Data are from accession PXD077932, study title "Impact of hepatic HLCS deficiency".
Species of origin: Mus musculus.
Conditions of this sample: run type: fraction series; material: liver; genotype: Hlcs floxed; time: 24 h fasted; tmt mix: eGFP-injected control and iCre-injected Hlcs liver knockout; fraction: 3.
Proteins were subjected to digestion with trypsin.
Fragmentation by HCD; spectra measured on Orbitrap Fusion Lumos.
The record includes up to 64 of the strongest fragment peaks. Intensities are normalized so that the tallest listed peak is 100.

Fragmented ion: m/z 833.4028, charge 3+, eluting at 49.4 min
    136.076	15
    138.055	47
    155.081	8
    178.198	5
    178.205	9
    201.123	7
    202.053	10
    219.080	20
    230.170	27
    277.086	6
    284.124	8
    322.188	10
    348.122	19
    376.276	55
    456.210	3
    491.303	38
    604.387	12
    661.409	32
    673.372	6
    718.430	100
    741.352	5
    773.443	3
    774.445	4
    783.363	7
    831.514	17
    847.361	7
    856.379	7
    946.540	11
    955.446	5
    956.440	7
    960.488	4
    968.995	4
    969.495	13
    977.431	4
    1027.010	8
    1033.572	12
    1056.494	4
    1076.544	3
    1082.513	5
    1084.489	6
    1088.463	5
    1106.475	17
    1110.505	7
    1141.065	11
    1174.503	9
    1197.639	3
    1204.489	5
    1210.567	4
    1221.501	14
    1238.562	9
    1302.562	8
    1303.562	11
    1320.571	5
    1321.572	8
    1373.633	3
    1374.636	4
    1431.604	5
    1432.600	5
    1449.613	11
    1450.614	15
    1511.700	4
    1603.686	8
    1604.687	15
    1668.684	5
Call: AM(+15.99)EVDERPTEQYSDIGGLDK(+229.16), 99%
Theoretical neutral mass: 2497.1845 Da | Error: +0.8 ppm | Explained intensity: 60% | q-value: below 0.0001 | Neutral mass: 2497.187 Da | Residues the ladder does not order: A1-M2, V4-D5, E6-R7, P8-E10
Fragment assignments:
  376.276 y1
  491.303 y2
  604.387 y3
  661.409 y4
  718.430 y5
  831.514 y6
  946.540 y7
  1033.572 y8
  968.995 y15^2
  219.080 b2
  348.122 b3
  847.361 b7
  1174.503 b10
  1302.562 b11
  960.488 y15-NH3^2
  155.081 b2-CH4SO
  284.124 b3-CH4SO
  783.363 b7-CH4SO
  1110.505 b10-CH4SO
  1238.562 b11-CH4SO
  1603.686 b14-CH4SO
  277.086 int. M(+15.99)E
  456.210 int. PTEQ
  136.076 imm. Y
  230.170 cleaved tag
  1303.562 b11 13C